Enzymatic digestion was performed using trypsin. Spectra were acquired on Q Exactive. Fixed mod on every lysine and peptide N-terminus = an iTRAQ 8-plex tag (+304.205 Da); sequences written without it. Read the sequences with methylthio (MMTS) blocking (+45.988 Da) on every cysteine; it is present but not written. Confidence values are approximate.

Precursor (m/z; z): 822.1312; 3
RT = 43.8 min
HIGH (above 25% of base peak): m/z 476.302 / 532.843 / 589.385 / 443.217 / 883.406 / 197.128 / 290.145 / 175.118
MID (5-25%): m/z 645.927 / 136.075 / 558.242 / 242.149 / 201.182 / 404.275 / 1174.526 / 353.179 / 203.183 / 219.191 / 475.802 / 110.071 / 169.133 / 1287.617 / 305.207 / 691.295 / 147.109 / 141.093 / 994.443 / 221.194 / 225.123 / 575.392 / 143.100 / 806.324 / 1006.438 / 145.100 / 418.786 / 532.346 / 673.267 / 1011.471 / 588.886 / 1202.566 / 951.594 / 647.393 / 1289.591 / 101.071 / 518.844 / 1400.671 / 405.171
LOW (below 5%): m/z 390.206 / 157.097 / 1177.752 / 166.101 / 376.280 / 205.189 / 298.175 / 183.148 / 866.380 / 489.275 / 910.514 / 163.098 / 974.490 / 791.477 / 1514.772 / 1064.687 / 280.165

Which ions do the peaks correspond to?
175.12 is y1+ +R | 443.22 is y3+ +HM | 558.24 is y4+ +D | 673.27 is y5+ +D | 883.41 is y7+ +PI | 1011.47 is y8+ +Q | 1174.53 is y9+ +Y | 1287.62 is y10+ +L | 1400.67 is y11+ +I | 404.28 is b1+ +V | 418.79 is b2++ +K | 951.59 is b3+ +D | 476.30 is b3++ | 1064.69 is b4+ +I | 532.84 is b4++ | 1177.75 is b5+ +I | 589.39 is b5++ | 645.93 is b6++ +L | 791.48 is b8++ +YQ | 866.38 is y7-NH3+ | 994.44 is y8-NH3+ | 376.28 is a1+ | 101.07 is Imm-Q | 110.07 is Imm-H | 136.08 is Imm-Y

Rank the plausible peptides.
VKDIILYQPIDDHMR
Chance of being right: 0.99
Could also be: -

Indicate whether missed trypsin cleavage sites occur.
The count is 1, after K2.

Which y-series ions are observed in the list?
y1, y3, y4, y5, y7, y8, y9, y10 and y11.

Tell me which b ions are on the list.
b1, b2, b3, b4, b5, b6 and b8.